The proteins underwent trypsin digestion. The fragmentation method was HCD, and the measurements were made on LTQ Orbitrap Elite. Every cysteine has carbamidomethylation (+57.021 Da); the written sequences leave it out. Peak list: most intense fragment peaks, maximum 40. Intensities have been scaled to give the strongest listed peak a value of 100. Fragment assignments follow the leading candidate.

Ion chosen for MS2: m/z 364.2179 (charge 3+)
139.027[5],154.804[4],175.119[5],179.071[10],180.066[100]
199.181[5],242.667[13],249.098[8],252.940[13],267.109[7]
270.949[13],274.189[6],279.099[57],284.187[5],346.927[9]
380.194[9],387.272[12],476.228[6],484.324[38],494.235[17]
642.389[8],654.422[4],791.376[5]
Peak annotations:
175.119: y_1 +R
274.189: y_2 +V
387.272: y_3 +L
484.324: y_4 +P
242.667: y_4++
267.109: b_2 +EH
380.194: b_3 +L
494.235: b_4 +N
249.098: b_2-H2O
476.228: b_4-H2O
First choice: EHLNLPLVR (99%)
Modifications: none; Elemental formula: C49H83N15O13; Theoretical neutral mass: 1089.6295 Da; Matched intensity: 33%; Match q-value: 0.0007; Observed mass: 1089.632 Da; Residues the ladder does not order: E1-H2